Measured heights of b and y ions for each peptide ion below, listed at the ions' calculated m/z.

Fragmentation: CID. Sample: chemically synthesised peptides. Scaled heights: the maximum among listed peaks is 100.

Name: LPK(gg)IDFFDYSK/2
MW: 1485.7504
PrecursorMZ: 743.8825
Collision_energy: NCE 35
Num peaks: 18
234.145 1 y2
397.208 9 y3
453.282 14 b3
512.235 3 y4
566.366 7 b4
638.814 14 y9²⁺
659.304 4 y5
681.393 6 b5
687.340 100 y10²⁺
806.372 9 y6
828.461 2 b6
921.399 16 y7
975.530 2 b7
1034.483 16 y8
1090.557 7 b8
1253.620 3 b9
1276.621 6 y9
1340.652 2 b10

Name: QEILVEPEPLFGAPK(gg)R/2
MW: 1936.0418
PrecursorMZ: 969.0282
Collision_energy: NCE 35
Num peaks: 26
371.193 6 b3
484.277 4 b4
500.290 3 y8²⁺
514.310 20 y3
583.345 6 b5
585.347 4 y4
613.338 12 y10²⁺
642.368 19 y5
677.859 3 y11²⁺
712.388 11 b6
727.394 5 y12²⁺
783.936 3 y13²⁺
789.437 10 y6
840.478 5 y14²⁺
902.521 1 y7
904.999 1 y15²⁺
938.483 4 b8
999.573 25 y8
1128.616 3 y9
1148.620 2 b10
1225.669 100 y10
1295.688 2 b11
1354.711 46 y11
1423.747 4 b13
1453.780 11 y12
1566.864 5 y13

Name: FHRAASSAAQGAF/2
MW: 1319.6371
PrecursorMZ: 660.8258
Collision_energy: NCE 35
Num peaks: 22
285.135 2 b2
414.709 1 b8²⁺
422.203 3 y4
441.236 3 b3
450.228 4 b9²⁺
493.241 2 y5
512.273 1 b4
514.257 21 b10²⁺
542.768 21 b11²⁺
564.278 10 y6
578.286 100 b12²⁺
583.310 6 b5
587.292 3 y12²⁺
651.310 6 y7
670.342 1 b6
738.342 2 y8
757.374 2 b7
828.411 7 b8
880.416 1 y10
899.448 9 b9
1027.507 4 b10
1036.517 3 y11

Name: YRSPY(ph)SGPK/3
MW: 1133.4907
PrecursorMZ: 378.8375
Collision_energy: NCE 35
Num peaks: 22
147.113 5 y1
194.613 15 y4²⁺
204.106 3 b3²⁺
244.166 15 y2
252.632 7 b4²⁺
301.187 43 y3
316.128 2 y5²⁺
320.172 33 b2
364.654 80 y6²⁺
374.147 17 b5²⁺
388.219 100 y4
407.204 26 b3
408.170 34 y7²⁺
417.663 12 b6²⁺
446.173 12 b7²⁺
486.221 27 y8²⁺
494.700 10 b8²⁺
504.257 18 b4
631.249 11 y5
728.302 3 y6
747.286 7 b5
891.340 2 b7

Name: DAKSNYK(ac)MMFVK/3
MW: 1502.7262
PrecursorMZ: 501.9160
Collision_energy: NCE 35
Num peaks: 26
147.113 4 y1
187.071 5 b2
246.181 5 y2
262.649 2 y4²⁺
315.166 4 b3
328.169 13 y5²⁺
340.156 5 b6²⁺
393.250 16 y3
402.198 3 b4
413.222 30 y6²⁺
425.209 67 b7²⁺
490.729 32 b8²⁺
494.753 21 y7²⁺
516.241 12 b5
524.290 30 y4
551.775 1 y8²⁺
556.249 8 b9²⁺
595.291 5 y9²⁺
629.783 11 b10²⁺
655.331 100 y5
659.338 29 y10²⁺
679.305 35 b6
694.857 6 y11²⁺
825.436 18 y6
849.410 9 b7
980.451 2 b8

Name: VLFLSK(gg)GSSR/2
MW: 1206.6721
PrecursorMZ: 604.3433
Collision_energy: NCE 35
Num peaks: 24
175.119 2 y1
213.160 12 b2
262.151 8 y2
349.183 5 y3
360.228 26 b3
368.191 7 y6²⁺
401.745 2 b6²⁺
406.204 32 y4
424.733 7 y7²⁺
430.255 2 b7²⁺
473.312 7 b4
473.771 6 b8²⁺
498.267 100 y8²⁺
517.287 2 b9²⁺
554.809 14 y9²⁺
560.344 8 b5
648.342 19 y5
735.374 60 y6
802.482 17 b6
848.458 28 y7
859.504 5 b7
946.536 8 b8
995.527 25 y8
1033.568 4 b9

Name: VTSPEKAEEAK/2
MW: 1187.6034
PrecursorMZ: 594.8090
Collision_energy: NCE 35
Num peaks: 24
201.123 6 b2
218.150 22 y2
338.187 1 y6²⁺
347.193 7 y3
402.709 2 y7²⁺
421.716 3 b8²⁺
451.235 47 y8²⁺
476.235 7 y4
486.238 30 b9²⁺
494.751 100 y9²⁺
514.251 6 b5
521.756 2 b10²⁺
545.275 30 y10²⁺
547.272 13 y5
642.346 3 b6
675.367 10 y6
713.383 4 b7
804.410 6 y7
842.425 14 b8
901.463 58 y8
971.468 58 b9
988.495 25 y9
1042.505 13 b10
1089.542 2 y10

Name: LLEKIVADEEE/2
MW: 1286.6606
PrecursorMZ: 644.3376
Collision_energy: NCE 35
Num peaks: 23
227.175 4 b2
277.103 8 y2
356.218 5 b3
384.255 2 b7²⁺
406.146 7 y3
484.313 7 b4
506.290 7 b9²⁺
521.173 32 y4
531.253 9 y9²⁺
570.811 30 b10²⁺
587.796 11 y10²⁺
592.210 67 y5
597.397 20 b5
691.278 15 y6
696.465 100 b6
767.503 56 b7
804.362 5 y7
882.529 28 b8
932.457 6 y8
1011.572 23 b9
1061.500 18 y9
1140.615 32 b10
1174.584 1 y10

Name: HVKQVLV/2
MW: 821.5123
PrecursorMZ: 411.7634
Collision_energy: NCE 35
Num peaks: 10
231.170 12 y2
237.135 15 b2
296.682 5 b5²⁺
353.224 100 b6²⁺
365.230 2 b3
493.288 5 b4
586.392 18 y5
592.357 19 b5
685.461 7 y6
705.441 9 b6

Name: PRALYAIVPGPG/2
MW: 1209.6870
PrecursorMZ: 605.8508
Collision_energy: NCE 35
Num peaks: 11
173.092 4 y2
230.114 3 y3
327.166 51 y4
426.235 10 y5
491.298 2 b9²⁺
519.808 2 b10²⁺
568.335 5 b11²⁺
672.383 1 b6
785.467 13 b7
884.535 100 b8
1038.609 4 b10

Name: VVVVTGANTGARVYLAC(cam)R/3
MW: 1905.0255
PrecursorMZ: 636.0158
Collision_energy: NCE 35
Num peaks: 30
199.144 7 b2
298.213 12 b3
335.150 2 y2
397.281 9 b4
406.187 4 y3
469.255 2 y7²⁺
498.329 12 b5
504.774 3 y8²⁺
519.271 8 y4
533.285 3 y9²⁺
555.350 4 b6
563.322 9 b12²⁺
583.809 3 y10²⁺
612.857 14 b13²⁺
626.387 10 b7
676.349 4 y12²⁺
682.334 7 y5
694.388 8 b14²⁺
704.859 50 y13²⁺
740.430 2 b8
750.930 5 b15²⁺
755.383 48 y14²⁺
781.403 2 y6
786.449 5 b16²⁺
804.917 50 y15²⁺
841.478 2 b9
854.452 100 y16²⁺
866.464 3 b17²⁺
898.499 1 b10
903.986 2 y17²⁺

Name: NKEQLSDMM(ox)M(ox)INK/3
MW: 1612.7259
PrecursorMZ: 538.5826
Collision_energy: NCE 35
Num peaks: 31
186.598 2 b3²⁺
243.145 6 b2
250.627 2 b4²⁺
261.156 13 y2
307.169 2 b5²⁺
334.659 6 y5²⁺
350.685 7 b6²⁺
372.188 8 b3
374.240 5 y3
400.179 14 y6²⁺
408.198 8 b7²⁺
457.693 18 y7²⁺
473.719 18 b8²⁺
500.246 21 b4
501.209 100 y8²⁺
521.275 30 y4
547.236 9 b9²⁺
557.751 5 y9²⁺
613.330 12 b5
620.754 14 b10²⁺
621.780 6 y10²⁺
668.311 29 y5
677.296 50 b11²⁺
686.301 26 y11²⁺
700.362 24 b6
734.317 24 b12²⁺
750.349 23 y12²⁺
799.351 7 y6
815.389 10 b7
914.378 5 y7
946.430 1 b8

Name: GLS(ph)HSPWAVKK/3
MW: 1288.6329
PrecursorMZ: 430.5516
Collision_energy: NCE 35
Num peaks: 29
147.113 9 y1
171.113 7 b2
187.642 4 y3²⁺
223.160 7 y4²⁺
275.208 8 y2
281.605 8 b5²⁺
316.200 7 y5²⁺
330.131 9 b6²⁺
338.111 4 b3
364.726 18 y6²⁺
374.276 100 y3
408.242 12 y7²⁺
423.171 16 b7²⁺
445.313 86 y4
458.689 15 b8²⁺
475.170 8 b4
476.772 18 y8²⁺
508.223 4 b9²⁺
560.271 46 y9²⁺
562.202 8 b5
572.271 5 b10²⁺
616.813 3 y10²⁺
631.393 30 y5
659.255 10 b6
728.445 2 y6
815.477 1 y7
845.334 2 b7
916.371 1 b8
1015.440 5 b9

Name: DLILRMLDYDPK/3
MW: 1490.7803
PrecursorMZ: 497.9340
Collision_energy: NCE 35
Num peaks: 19
229.118 15 b2
244.166 11 y2
342.202 9 b3
375.687 1 y6²⁺
428.260 5 b7²⁺
441.207 3 y7²⁺
455.286 3 b4
485.773 5 b8²⁺
519.258 5 y8²⁺
522.256 3 y4
567.305 1 b9²⁺
575.800 38 y9²⁺
611.388 3 b5
624.818 8 b10²⁺
632.342 100 y10²⁺
637.283 13 y5
688.884 1 y11²⁺
742.428 3 b6
855.512 2 b7